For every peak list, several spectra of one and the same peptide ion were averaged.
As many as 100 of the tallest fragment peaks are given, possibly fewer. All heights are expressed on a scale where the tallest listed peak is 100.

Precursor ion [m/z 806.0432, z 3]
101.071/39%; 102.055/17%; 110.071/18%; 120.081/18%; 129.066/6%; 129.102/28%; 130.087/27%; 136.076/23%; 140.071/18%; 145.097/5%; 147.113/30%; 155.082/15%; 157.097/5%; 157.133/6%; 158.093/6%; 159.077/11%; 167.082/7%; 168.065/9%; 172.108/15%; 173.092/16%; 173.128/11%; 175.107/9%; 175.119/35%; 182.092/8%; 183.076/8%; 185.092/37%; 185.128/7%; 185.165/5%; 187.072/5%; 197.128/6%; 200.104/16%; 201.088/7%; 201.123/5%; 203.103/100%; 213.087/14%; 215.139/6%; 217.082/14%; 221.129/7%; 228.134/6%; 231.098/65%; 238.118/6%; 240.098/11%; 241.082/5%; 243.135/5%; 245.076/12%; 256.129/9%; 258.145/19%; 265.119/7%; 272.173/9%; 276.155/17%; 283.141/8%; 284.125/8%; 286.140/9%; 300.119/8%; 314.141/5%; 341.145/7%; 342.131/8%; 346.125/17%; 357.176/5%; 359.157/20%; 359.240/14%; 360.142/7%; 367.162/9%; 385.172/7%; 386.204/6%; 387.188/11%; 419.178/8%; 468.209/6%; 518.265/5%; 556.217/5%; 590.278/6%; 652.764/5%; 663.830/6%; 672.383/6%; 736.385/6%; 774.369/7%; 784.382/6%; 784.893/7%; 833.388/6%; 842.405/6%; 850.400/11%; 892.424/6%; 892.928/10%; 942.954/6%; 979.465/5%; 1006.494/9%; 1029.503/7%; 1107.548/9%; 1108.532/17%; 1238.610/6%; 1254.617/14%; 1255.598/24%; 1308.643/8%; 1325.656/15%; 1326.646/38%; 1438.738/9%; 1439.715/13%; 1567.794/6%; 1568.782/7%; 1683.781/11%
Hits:
1. TEQ[+0.9840]ATTTDELAFTRPYGEQEK	moderate
2. TEQATTTDELAFTRPYGEQ[+0.9840]EK	very weak
Protein: Malate synthase A (aceB, P08997); Location: 2-22; Species: Escherichia coli
Peak identities, taking the likeliest candidate: a2 203.103, b2 231.098, immonium Q 101.071, y1 147.113, y1-H2O 129.102, y1-NH3 130.087, immonium Y 136.076, y2-H2O 258.145, immonium F 120.081, int. TDE 346.125, y2 276.155, immonium E 102.055, y11 1325.656, b2-H2O 213.087, y10 1254.617, y7 850.400, y3-NH3 387.188, y15 2+ M+1 892.928, y8 1006.494, y9 1107.548, y12 1438.738, int. TTTD 419.178, b3-H2O 342.131, y11-NH3 1308.643, b3 360.142, y13 2+ M+1 784.893, y13 M+1 1568.782, y13 2+ 784.382, y13 1567.794, y15 2+ 892.424, y16 2+ 942.954, y5 590.278, y3-H2O 386.204

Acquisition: The sample material stems from Escherichia coli. Note that fragmentation was by HCD.